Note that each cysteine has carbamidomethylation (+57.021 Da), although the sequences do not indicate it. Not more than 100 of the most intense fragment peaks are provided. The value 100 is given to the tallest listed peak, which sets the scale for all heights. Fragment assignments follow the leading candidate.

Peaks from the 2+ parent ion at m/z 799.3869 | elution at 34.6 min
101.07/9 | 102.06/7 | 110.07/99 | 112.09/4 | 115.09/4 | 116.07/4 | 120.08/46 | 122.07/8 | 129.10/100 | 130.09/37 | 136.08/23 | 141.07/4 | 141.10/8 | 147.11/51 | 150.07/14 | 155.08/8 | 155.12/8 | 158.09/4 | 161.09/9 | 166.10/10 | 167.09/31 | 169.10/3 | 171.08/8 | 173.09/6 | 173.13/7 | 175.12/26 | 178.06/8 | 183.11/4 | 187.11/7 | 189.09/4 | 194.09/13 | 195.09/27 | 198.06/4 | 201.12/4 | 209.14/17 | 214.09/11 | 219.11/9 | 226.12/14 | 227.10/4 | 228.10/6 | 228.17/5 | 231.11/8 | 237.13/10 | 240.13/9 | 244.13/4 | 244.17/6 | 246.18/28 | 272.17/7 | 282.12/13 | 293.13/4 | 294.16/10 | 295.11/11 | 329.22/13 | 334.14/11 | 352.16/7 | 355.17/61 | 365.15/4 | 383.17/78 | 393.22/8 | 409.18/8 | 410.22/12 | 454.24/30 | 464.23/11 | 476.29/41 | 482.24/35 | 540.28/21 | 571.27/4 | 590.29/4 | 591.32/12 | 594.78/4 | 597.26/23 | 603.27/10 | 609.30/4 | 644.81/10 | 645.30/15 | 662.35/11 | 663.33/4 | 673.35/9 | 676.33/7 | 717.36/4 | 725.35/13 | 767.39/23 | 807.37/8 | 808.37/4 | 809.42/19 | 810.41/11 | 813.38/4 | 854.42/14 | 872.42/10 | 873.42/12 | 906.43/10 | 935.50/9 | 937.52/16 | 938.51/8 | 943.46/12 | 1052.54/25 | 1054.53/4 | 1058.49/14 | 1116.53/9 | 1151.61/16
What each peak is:
147.11 y1 +K
246.18 y2 +V
393.22 y3 +M(+15.99)
540.28 y4 +F
873.42 y7 +FAD
1116.53 y9 +DK
189.09 b2 +TS
383.17 b4 +GH
482.24 b5 +V
597.26 b6 +D
725.35 b7 +K
872.42 b8 +F
943.46 b9 +A
1058.49 b10 +D
603.27 b11 2+ +F
129.10 y1-H2O
130.09 y1-NH3
228.17 y2-H2O
329.22 y3-CH4SO
476.29 y4-CH4SO
591.32 y5-CH4SO
662.35 y6-CH4SO
809.42 y7-CH4SO
937.52 y8-CH4SO
1052.54 y9-CH4SO
1151.61 y10-CH4SO
171.08 b2-H2O
228.10 b3-H2O
365.15 b4-H2O
464.23 b5-H2O
854.42 b8-H2O
161.09 a2
355.17 a4
454.24 a5
767.39 precursor-CH4SO 2+
282.12 internal SGH
294.16 internal GHV
352.16 internal HVD
409.18 internal GHVD
110.07 immonium H
120.08 immonium F
Likeliest peptide: TSGHVDKFADFM(+15.99)VK - confident, 99%
Chemical formula: C71H108N18O22S; Calculated mass: 1596.7606 Da; Precursor error: -0.9 ppm; Matched intensity: 66%; Bonds covered: 11 of 13; Protein: Glycine--tRNA ligase (GARS1, P41250); Residues: 191-204

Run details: Material from Homo sapiens was analysed. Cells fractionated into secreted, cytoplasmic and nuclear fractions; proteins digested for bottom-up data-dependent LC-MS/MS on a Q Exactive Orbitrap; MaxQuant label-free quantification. The sample: material: primary fibroblasts; treatment: untreated control; extract: cytoplasmic fraction; method: LC-MS/MS data-dependent, Q Exactive, label-free. The protein sample was treated with trypsin for digestion. The fragmentation method was HCD.